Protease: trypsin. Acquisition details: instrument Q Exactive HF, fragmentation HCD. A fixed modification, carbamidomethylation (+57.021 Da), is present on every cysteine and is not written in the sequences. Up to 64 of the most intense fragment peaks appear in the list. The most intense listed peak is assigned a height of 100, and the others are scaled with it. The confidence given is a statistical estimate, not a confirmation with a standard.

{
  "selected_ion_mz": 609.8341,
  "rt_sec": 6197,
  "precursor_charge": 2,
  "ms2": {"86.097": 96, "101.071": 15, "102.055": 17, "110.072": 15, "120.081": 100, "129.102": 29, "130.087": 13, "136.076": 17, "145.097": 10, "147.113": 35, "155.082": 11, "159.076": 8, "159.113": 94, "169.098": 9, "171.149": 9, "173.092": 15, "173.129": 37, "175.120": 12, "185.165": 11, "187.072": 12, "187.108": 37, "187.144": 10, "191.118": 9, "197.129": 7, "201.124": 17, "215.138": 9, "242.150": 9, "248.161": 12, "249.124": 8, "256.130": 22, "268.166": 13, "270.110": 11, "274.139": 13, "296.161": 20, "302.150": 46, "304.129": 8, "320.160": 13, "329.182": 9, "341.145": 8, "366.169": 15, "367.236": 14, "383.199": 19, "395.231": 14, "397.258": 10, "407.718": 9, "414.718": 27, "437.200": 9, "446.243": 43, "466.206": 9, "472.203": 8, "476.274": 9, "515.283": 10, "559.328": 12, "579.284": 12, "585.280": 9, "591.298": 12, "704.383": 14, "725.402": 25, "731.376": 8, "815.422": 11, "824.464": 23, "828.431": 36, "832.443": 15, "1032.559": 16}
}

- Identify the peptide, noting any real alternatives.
  SVSIQLDDITK
Assignment confidence: very strong, 99%

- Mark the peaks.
  - y1 +K, 147.113
- y2 +T, 248.161
- y4 +DI, 476.274
- y5 +D, 591.298
- y6 +L, 704.383
- y7 +Q, 832.443
- y9 +SI, 1032.559
- b2 +SV, 187.108
- b3 +S, 274.139
- b5 +IQ, 515.283
- y1-H2O, 129.102
- y1-NH3, 130.087
- y7-NH3, 815.422
- y7-H2O 2+, 407.718
- b2-H2O, 169.098
- b3-H2O, 256.130
- a2, 159.113
- int. SIQ, 329.182
- int. QLDD, 472.203
- Imm-L/I, 86.097
- Imm-Q, 101.071

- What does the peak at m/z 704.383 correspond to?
  The ion observed at m/z 704.383 is y6. It represents the last 6 residues (LDDITK), charge 1+.

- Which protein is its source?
  Si:ch211-1a19.3 (CELE_T20F10.2, O18092, Caenorhabditis elegans), residues 87 to 97.

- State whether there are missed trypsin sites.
  Count: 0.